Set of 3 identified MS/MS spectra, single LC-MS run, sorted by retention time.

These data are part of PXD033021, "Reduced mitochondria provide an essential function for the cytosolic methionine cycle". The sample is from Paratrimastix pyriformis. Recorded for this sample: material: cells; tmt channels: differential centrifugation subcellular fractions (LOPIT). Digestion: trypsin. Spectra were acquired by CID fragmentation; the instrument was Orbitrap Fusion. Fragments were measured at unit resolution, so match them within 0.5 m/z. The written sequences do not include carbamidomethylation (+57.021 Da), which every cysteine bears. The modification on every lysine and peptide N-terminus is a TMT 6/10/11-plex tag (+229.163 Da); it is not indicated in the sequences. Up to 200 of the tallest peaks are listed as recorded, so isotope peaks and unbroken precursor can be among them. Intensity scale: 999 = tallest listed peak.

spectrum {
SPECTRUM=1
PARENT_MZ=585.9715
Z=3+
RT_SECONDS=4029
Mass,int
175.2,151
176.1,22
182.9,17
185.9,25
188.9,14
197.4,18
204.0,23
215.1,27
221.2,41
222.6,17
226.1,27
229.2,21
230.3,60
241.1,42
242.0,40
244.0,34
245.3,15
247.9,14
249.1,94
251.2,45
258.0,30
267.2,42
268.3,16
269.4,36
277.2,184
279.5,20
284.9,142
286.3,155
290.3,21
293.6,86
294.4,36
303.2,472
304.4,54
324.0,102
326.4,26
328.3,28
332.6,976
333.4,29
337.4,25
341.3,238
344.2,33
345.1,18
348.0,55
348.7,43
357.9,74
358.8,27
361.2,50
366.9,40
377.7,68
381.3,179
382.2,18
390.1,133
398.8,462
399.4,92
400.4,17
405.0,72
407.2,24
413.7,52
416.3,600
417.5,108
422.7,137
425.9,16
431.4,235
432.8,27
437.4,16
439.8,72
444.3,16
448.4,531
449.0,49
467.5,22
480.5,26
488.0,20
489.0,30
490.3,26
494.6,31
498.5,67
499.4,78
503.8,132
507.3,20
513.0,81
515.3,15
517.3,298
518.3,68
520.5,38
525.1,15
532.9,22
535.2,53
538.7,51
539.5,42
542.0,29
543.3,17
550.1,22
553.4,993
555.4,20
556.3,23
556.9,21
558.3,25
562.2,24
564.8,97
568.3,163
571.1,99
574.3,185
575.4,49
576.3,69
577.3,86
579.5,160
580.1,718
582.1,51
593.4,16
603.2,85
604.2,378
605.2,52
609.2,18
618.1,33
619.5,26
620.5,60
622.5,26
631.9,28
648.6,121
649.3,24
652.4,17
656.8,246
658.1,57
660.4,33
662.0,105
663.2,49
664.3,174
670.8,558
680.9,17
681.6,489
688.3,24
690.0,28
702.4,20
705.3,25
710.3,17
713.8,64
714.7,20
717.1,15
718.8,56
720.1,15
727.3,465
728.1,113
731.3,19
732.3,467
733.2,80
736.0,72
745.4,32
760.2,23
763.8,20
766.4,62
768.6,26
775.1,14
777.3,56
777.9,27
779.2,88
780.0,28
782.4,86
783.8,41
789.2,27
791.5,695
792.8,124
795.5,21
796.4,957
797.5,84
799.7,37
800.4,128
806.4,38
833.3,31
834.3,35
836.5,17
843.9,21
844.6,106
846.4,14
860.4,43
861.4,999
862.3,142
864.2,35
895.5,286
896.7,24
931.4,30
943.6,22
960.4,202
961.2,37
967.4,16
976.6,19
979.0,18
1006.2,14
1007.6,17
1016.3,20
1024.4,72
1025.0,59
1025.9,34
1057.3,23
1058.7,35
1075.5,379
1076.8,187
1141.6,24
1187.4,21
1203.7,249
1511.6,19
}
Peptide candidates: {"WTSQEVDQHLQR": "secure, 99%"}
Matched peaks: 175.2 -> y1 | 277.2 -> y4^2 | 303.2 -> y2 | 341.3 -> y5^2 | 398.8 -> y6^2 | 416.3 -> y3 or b1 | 431.4 -> b5^2 | 448.4 -> y7^2 | 503.8 -> y8-H2O^2 | 513.0 -> y8^2 | 517.3 -> b2 | 518.3 -> b2 iso1 | 553.4 -> y4 | 568.3 -> y9-NH3^2 or y9-H2O^2 | 576.3 -> a3 | 580.1 -> p-H2O^3 | 604.2 -> b3 | 605.2 -> b3 iso1 | 662.0 -> b9-H2O^2 or y11-H2O^2 | 664.3 -> y5-NH3 | 670.8 -> y11^2 or b9^2 | 727.3 -> b10^2 | 732.3 -> b4 | 733.2 -> b4 iso1 | 782.4 -> b11-H2O^2 | 791.5 -> b11^2 | 796.4 -> y6 | 797.5 -> y6 iso1 | 861.4 -> b5 | 862.3 -> b5 iso1 | 895.5 -> y7 | 960.4 -> b6 | 961.2 -> b6 iso1 | 1075.5 -> b7 | 1203.7 -> b8

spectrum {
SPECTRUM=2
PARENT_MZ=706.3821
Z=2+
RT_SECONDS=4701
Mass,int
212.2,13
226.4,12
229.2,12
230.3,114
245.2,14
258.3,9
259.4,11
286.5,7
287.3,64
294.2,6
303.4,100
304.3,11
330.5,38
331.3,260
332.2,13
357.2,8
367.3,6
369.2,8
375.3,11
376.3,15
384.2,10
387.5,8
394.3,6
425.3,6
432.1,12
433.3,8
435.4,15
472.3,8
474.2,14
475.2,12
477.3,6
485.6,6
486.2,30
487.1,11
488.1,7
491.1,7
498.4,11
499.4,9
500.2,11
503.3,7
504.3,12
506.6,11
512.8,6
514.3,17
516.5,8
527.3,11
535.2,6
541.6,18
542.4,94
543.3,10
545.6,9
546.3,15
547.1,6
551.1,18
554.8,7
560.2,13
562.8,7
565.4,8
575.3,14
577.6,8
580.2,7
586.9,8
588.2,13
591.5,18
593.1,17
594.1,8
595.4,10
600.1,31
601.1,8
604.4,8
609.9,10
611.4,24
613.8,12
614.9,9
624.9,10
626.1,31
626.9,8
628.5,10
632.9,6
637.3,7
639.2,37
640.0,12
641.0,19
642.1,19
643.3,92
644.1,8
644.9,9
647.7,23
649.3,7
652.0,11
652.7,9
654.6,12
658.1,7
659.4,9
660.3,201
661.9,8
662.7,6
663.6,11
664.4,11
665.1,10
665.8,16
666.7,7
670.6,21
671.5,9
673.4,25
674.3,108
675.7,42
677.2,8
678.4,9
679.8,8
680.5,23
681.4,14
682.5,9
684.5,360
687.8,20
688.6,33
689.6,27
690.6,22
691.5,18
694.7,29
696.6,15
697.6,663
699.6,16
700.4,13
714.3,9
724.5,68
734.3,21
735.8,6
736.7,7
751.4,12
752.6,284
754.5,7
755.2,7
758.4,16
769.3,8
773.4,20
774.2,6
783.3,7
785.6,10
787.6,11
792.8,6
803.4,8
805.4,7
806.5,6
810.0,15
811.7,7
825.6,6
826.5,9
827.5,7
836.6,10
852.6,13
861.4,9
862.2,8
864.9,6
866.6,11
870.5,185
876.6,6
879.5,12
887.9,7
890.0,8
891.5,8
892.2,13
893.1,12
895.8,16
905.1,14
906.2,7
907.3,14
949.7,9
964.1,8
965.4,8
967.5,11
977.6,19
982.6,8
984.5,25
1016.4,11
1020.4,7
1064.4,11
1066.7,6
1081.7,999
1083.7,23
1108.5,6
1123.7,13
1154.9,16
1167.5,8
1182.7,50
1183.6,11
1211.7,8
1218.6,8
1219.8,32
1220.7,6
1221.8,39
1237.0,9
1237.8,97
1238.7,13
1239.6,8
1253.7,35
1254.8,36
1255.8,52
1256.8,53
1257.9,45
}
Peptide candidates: {"TPNPIPQMER": "secure, 99%"}
Matched peaks: 287.3 -> y2-NH3 | 303.4 -> a1 | 331.3 -> b1 | 542.4 -> b3 | 543.3 -> b3 iso1 | 611.4 -> a4 | 643.3 -> y5-NH3 | 660.3 -> y5 | 697.6 -> p-H2O^2 | 724.5 -> a5 | 752.6 -> b5 | 773.4 -> y6 | 774.2 -> y6 iso1 | 870.5 -> y7 | 984.5 -> y8 | 1081.7 -> y9 | 1219.8 -> b9-H2O | 1237.8 -> b9 | 1238.7 -> b9 iso1

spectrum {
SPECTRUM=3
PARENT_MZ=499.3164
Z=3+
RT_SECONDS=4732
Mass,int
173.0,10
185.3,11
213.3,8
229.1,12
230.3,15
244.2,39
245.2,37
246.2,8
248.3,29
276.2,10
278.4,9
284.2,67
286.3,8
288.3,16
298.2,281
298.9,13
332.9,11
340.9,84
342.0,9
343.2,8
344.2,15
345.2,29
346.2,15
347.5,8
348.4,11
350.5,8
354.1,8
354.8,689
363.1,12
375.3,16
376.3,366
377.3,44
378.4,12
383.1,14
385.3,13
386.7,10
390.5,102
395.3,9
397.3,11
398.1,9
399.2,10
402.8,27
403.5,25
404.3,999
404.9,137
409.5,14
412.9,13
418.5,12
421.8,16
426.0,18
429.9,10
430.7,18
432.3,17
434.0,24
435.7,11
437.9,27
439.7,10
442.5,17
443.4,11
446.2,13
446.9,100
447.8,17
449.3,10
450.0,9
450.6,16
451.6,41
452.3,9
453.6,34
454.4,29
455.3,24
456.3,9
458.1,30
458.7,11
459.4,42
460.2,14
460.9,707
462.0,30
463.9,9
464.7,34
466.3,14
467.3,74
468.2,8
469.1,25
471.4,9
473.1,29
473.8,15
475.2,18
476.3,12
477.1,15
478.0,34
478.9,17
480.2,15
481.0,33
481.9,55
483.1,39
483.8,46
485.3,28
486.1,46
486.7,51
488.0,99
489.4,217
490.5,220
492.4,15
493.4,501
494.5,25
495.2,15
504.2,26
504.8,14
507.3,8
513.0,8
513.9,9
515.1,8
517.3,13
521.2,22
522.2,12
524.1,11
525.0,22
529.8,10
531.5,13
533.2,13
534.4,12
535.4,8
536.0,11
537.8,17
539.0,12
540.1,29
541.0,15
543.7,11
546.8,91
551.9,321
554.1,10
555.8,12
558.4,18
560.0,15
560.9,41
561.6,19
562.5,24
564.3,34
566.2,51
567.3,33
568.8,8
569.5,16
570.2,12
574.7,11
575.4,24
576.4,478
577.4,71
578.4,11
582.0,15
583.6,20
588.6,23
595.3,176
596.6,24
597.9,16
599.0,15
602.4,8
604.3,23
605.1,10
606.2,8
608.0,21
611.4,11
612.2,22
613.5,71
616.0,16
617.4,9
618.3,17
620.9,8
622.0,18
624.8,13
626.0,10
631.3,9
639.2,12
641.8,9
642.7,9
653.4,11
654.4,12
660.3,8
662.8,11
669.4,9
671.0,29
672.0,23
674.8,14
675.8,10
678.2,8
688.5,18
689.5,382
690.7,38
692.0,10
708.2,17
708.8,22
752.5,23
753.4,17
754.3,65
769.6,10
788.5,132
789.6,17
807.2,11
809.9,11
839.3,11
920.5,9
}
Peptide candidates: {"NGGHLVLSIK": "secure, 99%"}
Matched peaks: 298.2 -> b4^2 | 354.8 -> b5^2 | 376.3 -> y1 | 377.3 -> y1 iso1 | 404.3 -> b6^2 | 460.9 -> b7^2 | 489.4 -> y2 | 493.4 -> p-H2O^3 | 551.9 -> b9-H2O^2 | 560.9 -> b9^2 | 576.4 -> y3 | 577.4 -> y3 iso1 | 595.3 -> b4 | 689.5 -> y4 | 788.5 -> y5 | 789.6 -> y5 iso1